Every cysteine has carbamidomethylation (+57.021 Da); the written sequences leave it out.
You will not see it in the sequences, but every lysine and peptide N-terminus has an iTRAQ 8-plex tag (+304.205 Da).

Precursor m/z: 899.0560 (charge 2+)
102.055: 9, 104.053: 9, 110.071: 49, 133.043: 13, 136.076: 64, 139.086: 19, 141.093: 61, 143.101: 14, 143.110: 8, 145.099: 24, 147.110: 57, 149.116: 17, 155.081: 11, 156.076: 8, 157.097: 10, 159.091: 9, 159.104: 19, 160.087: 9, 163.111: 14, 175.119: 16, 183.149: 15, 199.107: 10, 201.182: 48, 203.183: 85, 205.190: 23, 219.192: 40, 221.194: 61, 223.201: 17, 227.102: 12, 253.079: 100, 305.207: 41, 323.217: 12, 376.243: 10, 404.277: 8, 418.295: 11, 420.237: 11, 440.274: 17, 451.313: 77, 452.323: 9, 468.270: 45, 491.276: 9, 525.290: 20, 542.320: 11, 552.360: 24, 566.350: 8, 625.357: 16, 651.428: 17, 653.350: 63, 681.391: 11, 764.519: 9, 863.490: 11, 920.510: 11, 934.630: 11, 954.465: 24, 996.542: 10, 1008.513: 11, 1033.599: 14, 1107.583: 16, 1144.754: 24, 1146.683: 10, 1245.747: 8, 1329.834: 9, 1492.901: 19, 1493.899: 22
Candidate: YGQPIGLIVTK (confidence 0.99)
Modified residues: only the fixed ones; Calculated monoisotopic mass: 1796.1021 Da; Precursor mass error: -2.6 ppm; Intensity explained: 30%; From protein: Putative xanthine dehydrogenase-like (C7M84_017828, A0A3R7LTW6); Taxon: Penaeus vannamei; Measured neutral mass: 1796.097 Da
Fragment assignments:
102.055: 9 (?), 104.053: 9 (?), 110.071: 49 (?), 133.043: 13 (?), 136.076: 64 (immonium Y), 139.086: 19 (?), 141.093: 61 (?), 143.101: 14 (?), 143.110: 8 (?), 145.099: 24 (?), 147.110: 57 (?), 149.116: 17 (?), 155.081: 11 (?), 156.076: 8 (?), 157.097: 10 (?), 159.091: 9 (?), 159.104: 19 (?), 160.087: 9 (?), 163.111: 14 (?), 175.119: 16 (?), 183.149: 15 (?), 199.107: 10 (?), 201.182: 48 (?), 203.183: 85 (?), 205.190: 23 (?), 219.192: 40 (?), 221.194: 61 (?), 223.201: 17 (?), 227.102: 12 (?), 253.079: 100 (?), 305.207: 41 (?), 323.217: 12 (?), 376.243: 10 (?), 404.277: 8 (?), 418.295: 11 (?), 420.237: 11 (?), 440.274: 17 (a1), 451.313: 77 (y1), 452.323: 9 (?), 468.270: 45 (b1), 491.276: 9 (?), 525.290: 20 (b2), 542.320: 11 (?), 552.360: 24 (y2), 566.350: 8 (?), 625.357: 16 (a3), 651.428: 17 (y3), 653.350: 63 (b3), 681.391: 11 (?), 764.519: 9 (y4), 863.490: 11 (b5), 920.510: 11 (b6), 934.630: 11 (y6), 954.465: 24 (?), 996.542: 10 (?), 1008.513: 11 (?), 1033.599: 14 (b7), 1107.583: 16 (?), 1144.754: 24 (y8), 1146.683: 10 (b8), 1245.747: 8 (b9), 1329.834: 9 (y10), 1492.901: 19 (?), 1493.899: 22 (?)

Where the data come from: Organism(s): Penaeus vannamei. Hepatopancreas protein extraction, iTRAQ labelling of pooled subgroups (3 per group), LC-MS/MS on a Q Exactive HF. The protease used was trypsin. The instrument in this experiment was Q Exactive HF.